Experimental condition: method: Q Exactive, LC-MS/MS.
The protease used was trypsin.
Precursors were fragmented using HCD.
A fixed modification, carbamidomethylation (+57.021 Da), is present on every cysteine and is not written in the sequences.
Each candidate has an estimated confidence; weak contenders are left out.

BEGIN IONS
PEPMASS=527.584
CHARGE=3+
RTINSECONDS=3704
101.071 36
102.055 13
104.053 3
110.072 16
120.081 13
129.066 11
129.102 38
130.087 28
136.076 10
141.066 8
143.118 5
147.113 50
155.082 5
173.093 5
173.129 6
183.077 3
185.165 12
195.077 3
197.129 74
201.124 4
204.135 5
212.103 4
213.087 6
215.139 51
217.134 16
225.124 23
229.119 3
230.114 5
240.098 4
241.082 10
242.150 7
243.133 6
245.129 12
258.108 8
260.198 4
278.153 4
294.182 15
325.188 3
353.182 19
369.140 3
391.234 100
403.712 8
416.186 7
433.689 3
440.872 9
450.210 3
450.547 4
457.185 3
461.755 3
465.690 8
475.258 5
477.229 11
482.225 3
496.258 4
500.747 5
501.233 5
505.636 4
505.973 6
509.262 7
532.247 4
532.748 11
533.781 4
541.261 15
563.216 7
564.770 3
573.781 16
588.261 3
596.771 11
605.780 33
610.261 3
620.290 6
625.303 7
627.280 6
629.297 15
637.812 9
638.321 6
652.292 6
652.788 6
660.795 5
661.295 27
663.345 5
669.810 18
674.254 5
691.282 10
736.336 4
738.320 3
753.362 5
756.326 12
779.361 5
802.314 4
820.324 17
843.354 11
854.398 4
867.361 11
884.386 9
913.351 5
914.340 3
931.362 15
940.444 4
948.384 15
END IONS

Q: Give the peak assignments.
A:
- y1+ +K, 147.113
- y2+ +F, 294.182
- y3+ +P, 391.234
- y7++, 403.712
- y8++ +M[Oxidation], 477.229
- y9++ +Q, 541.261
- y10++ +E, 605.780
- y11++ +Q, 669.810
- b2+ +EL, 243.133
- y1-H2O+, 129.102
- y1-NH3+, 130.087
- y9-CH4SO++, 509.262
- y9-NH3++, 532.748
- y10-CH4SO++, 573.781
- y10-H2O++, 596.771
- y11-CH4SO++, 637.812
- y11-NH3++, 661.295
- b2-H2O+, 225.124
- b3-H2O+, 353.182
- b4-H2O+, 482.225
- a1+, 102.055
- a2+, 215.139
- internal DP, 213.087
- internal PF-CO, 217.134
- internal QE-CO, 230.114
- internal QE-H2O, 240.098
- internal LQ, 242.150
- internal PF, 245.129
- internal QE, 258.108
- internal SRGD, 416.186
- immonium Q, 101.071
- immonium M, 104.053
- immonium F, 120.081

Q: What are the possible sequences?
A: {"ELQEQM[Oxidation]SRGDPFK": "99%"}

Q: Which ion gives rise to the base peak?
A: m/z 391.234: y3+, the last 3 residues (PFK), charge 1+.

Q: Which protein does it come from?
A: eIF5-mimic protein 2 (BZW1, Q7L1Q6), residues 260 to 272.